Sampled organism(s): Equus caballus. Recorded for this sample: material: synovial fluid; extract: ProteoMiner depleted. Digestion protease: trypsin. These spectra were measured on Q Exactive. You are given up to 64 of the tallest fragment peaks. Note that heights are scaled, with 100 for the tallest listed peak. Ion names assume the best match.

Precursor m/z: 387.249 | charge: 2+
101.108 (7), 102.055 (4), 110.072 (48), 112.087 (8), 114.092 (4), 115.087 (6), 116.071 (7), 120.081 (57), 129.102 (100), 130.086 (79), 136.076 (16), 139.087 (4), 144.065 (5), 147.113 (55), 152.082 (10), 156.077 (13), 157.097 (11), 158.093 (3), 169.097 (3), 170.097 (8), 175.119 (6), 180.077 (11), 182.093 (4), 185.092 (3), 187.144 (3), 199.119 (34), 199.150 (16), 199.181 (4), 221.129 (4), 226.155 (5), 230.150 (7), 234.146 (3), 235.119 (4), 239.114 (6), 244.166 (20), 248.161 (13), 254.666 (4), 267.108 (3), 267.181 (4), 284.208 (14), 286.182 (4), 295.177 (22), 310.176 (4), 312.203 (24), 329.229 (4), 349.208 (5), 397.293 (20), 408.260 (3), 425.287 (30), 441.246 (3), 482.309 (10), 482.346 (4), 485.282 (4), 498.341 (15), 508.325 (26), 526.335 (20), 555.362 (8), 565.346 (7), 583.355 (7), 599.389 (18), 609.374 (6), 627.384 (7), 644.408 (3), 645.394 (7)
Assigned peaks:
147.113,y1 +K
248.161,y2 +T
349.208,y3 +T
645.394,y6 +KAP
425.287,b4
526.335,b5 +T
627.384,b6 +T
129.102,y1-H2O
130.086,y1-NH3
230.150,y2-H2O
408.260,b4-NH3
508.325,b5-H2O
254.666,b5-H2O++
609.374,b6-H2O
101.108,a1
397.293,a4
498.341,a5
599.389,a6
Proposed peptide: KKAPTTK
Estimated probability: 75%
Measured neutral mass: 772.483 Da